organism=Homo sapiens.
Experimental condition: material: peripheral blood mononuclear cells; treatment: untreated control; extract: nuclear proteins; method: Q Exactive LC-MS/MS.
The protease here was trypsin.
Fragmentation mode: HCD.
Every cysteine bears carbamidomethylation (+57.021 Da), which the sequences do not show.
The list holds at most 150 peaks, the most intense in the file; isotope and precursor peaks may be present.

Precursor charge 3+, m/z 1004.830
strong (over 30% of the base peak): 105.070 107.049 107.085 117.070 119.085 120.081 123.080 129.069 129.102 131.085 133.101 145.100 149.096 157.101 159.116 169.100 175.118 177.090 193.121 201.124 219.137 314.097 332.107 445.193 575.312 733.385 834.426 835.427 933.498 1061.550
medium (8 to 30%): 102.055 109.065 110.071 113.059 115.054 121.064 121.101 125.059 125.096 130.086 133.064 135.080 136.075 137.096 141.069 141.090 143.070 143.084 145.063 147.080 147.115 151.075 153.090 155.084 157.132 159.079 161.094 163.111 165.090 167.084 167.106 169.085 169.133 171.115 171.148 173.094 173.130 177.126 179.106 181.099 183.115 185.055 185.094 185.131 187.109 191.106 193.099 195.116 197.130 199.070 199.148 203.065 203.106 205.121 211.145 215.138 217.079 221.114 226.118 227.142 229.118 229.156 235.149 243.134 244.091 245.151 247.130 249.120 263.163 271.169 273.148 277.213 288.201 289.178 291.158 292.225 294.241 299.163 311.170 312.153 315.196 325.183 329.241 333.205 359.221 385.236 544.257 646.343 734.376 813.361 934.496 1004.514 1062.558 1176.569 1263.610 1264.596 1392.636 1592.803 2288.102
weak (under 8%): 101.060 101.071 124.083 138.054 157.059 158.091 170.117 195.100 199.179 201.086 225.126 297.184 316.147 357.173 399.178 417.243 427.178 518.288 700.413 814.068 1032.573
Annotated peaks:
y1 175.118
y2 288.201
y3 417.243
y4 518.288
y5 575.312
y6 646.343
y7 733.385
y8 834.426
y9 933.498
y11 1061.550
y12 1176.569
y13 1263.610
b2 203.065
b3 332.107
b4 445.193
b5 544.257
y1-17 158.091
b2-18 185.055
b3-18 314.097
b4-18 427.178
b8-18 813.361
internal-DGA 244.091
internal-SEV 316.147
Imm-E 102.055
Imm-F 120.081
y8 M+1 835.427
y9 M+1 934.496
y11 M+1 1062.558
Best candidate: DSEIVEGTITFISEVESDGAVTSAGTEIR - 90%
PTMs: none
Calculated mass: 3011.4459 Da
Intensity explained: 29%